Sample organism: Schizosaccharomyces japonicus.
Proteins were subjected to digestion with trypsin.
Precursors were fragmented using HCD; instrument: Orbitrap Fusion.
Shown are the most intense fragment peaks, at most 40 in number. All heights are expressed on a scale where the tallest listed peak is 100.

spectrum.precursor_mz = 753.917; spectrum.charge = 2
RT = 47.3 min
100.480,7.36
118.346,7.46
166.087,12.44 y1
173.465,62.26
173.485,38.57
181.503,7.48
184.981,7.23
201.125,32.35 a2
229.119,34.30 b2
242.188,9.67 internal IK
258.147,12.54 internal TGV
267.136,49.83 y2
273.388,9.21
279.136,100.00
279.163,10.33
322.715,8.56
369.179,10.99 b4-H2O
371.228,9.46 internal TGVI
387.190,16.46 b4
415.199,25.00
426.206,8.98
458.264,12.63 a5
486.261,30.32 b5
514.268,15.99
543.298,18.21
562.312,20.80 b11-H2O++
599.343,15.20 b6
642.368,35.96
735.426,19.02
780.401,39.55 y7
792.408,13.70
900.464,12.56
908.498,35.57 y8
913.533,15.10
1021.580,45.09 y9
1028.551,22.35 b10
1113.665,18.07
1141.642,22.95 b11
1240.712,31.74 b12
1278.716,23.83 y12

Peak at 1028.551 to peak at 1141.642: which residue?
The residue matching the gap of 113.091 is leucine or isoleucine (L/I), residue mass 113.084.

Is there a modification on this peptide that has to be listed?
Yes. What should be reported: oxidation on M10.

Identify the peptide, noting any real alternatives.
VETGVIKPGM[Oxidation]IVTF, 95%

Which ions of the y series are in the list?
y1, y2, y7, y8, y9 and y12.

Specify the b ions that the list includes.
b2, b4, b5, b6, b10, b11 and b12.

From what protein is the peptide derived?
Elongation factor 1-alpha (tef101, B6K628), residues 265 to 278; it is shared, with other genes numbering 1.

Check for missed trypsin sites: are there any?
No missed sites.